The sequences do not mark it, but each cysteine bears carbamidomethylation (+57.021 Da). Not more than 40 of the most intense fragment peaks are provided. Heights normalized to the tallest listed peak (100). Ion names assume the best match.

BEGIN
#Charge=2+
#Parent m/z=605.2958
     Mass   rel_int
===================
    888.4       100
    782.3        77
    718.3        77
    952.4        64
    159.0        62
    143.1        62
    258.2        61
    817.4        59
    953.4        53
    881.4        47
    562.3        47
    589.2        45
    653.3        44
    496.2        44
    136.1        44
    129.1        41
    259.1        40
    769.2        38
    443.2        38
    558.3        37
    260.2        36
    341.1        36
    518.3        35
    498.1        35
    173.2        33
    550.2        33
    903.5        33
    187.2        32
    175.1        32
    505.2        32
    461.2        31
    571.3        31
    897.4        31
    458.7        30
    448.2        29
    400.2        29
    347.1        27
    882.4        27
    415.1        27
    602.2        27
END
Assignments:
y1-H2O	129.1
b2	159.0
b3	258.2
a5	400.2
y5	653.3
y6	782.3
y7	881.4
y7 13C	882.4
y8	952.4
Shortlist:
1) TGVAVEMM[Oxidation]DLK	65%
2) TGVAVEM[Oxidation]MDLK	35%
The site of the modification is ambiguous.
Species: Trichodesmium erythraeum
Observed mass: 1208.577 Da

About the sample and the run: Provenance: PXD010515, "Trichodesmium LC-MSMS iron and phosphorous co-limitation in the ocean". Sample from Trichodesmium erythraeum IMS101. Proteolysis: trypsin. Source instrument: Orbitrap Fusion. Fragments were measured at unit resolution, so match them within 0.5 m/z.